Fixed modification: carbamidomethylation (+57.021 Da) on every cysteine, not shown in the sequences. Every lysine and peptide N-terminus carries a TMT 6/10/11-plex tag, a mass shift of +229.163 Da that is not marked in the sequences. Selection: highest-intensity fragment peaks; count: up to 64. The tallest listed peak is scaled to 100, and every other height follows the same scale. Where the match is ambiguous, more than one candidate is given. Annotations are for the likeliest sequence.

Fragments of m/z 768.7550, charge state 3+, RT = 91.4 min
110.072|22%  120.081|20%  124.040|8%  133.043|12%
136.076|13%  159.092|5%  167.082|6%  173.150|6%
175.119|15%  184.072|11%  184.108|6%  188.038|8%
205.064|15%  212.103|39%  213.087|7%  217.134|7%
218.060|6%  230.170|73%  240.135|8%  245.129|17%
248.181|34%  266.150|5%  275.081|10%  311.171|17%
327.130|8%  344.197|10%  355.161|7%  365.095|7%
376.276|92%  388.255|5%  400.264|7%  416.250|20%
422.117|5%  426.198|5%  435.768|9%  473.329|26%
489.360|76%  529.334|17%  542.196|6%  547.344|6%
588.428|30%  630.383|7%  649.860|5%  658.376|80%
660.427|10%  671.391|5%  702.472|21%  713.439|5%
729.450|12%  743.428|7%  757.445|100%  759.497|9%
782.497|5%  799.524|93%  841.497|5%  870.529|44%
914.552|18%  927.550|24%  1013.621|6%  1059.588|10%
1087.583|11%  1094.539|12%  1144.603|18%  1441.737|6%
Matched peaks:
m/z 376.276: y1
m/z 489.360: y2
m/z 588.428: y3
m/z 702.472: y4
m/z 799.524: y5
m/z 400.264: y5^2
m/z 914.552: y6
m/z 1013.621: y7
m/z 416.250: b1
m/z 529.334: b2
m/z 658.376: b3
m/z 757.445: b4
m/z 870.529: b5
m/z 927.550: b6
m/z 1087.583: b7
m/z 1144.603: b8
m/z 782.497: y5-17
m/z 1441.737: b11-64
m/z 388.255: a1
m/z 630.383: a3
m/z 729.450: a4
m/z 1059.588: a7
m/z 184.108: internal PN-28
m/z 205.064: internal GM[+15.9949]
m/z 212.103: internal PN
m/z 213.087: internal DP
m/z 218.060: internal GC
m/z 275.081: internal GCG
m/z 311.171: internal PNV
m/z 327.130: internal DPN
m/z 365.095: internal CGM[+15.9949]
m/z 422.117: internal GCGM[+15.9949]
m/z 426.198: internal VDPN
m/z 133.043: imm C(cam)
m/z 159.092: imm W
m/z 230.170: cleaved tag
Match: WLEVLGCGM[+15.9949]VDPNVLK, 99%
PTMs: oxidation on M9; Theoretical neutral mass: 2303.2423 Da; Bond coverage: 15 of 15; Measured neutral mass: 2303.243 Da; Order not shown by the fragments: none

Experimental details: This one is from Synechococcus elongatus PCC 7942 = FACHB-805. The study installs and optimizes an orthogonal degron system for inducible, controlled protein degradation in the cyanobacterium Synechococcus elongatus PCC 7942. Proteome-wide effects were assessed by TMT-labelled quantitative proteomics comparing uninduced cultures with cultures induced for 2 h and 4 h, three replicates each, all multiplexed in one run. Conditions of this sample: strain: PCC 7942; method: TMT labelling, nanoLC-MS/MS Q Exactive HF-X, HCD DDA; mixed conditions: uninduced, 2 h induced, 4 h induced degron system (3 replicates each). The proteins were cleaved with trypsin.